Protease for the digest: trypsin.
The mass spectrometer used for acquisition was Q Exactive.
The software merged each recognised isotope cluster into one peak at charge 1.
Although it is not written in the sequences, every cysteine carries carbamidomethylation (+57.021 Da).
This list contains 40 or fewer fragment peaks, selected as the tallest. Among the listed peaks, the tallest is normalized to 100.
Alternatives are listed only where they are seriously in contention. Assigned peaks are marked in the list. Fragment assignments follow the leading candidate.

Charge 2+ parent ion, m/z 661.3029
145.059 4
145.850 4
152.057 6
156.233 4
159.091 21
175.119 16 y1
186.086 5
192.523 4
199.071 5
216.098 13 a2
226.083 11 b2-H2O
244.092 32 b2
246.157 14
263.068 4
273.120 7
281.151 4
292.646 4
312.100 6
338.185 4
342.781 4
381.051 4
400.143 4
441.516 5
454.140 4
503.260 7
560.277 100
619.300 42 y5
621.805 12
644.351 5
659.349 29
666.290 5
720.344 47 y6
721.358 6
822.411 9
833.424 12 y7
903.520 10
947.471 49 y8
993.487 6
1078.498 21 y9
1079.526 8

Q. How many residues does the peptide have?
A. Peptide length = 11 residues.

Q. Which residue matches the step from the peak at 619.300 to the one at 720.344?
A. The gap amounts to 101.044; the matching residue is threonine (T) at residue mass 101.048.

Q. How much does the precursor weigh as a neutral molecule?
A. 1320.591 Da [(m/z − 1.00728) × 2].

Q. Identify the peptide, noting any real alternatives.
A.
#1 NEMNLTGLCNR	99%

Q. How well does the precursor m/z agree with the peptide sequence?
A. The m/z calculates to 661.3030, so the error is -0.2 ppm.

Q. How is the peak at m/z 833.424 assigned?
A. m/z 833.424: y7, the last 7 residues (LTGLCNR), charge 1+.

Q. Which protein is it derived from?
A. Protein MAK16 homolog (C16A3.6, Q18035), residues 30 to 40.

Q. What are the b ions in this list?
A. b2.